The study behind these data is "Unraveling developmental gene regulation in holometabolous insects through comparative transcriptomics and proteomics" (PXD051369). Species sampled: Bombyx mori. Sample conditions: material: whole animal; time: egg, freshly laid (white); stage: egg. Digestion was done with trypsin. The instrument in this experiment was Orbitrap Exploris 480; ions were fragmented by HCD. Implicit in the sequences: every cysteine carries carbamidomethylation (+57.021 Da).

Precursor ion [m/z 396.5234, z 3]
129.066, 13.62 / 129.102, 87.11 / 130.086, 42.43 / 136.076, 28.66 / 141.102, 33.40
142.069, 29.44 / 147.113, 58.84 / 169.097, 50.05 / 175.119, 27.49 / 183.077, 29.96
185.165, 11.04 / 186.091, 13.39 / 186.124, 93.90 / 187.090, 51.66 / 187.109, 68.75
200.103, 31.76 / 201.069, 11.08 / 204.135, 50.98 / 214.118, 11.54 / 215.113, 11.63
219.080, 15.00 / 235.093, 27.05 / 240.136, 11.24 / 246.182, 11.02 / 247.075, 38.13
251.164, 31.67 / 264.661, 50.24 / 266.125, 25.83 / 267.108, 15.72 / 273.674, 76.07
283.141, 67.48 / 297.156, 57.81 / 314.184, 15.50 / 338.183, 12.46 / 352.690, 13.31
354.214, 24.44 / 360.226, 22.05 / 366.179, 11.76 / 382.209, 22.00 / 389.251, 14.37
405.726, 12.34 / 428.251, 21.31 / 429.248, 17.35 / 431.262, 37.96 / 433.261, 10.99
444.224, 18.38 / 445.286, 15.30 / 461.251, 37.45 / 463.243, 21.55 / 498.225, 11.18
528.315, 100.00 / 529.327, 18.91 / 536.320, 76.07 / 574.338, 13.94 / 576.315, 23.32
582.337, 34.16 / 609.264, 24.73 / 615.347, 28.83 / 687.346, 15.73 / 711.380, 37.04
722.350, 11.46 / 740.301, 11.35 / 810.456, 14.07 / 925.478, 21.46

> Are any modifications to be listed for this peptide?
None.

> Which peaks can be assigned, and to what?
147.11 (y1); 204.14 (y2); 445.29 (y4); 582.34 (y5); 711.38 (y6); 810.46 (y7); 405.73 (y7++); 925.48 (y8); 463.24 (y8++); 129.10 (y1-H2O); 130.09 (y1-NH3); 186.12 (y2-H2O); 187.11 (y2-NH3); 428.25 (y4-NH3); 235.09 (a2); 366.18 (internal-VEH)

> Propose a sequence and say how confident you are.
MMDVEHQIGK
Posterior probability: 99%
Next best: n/a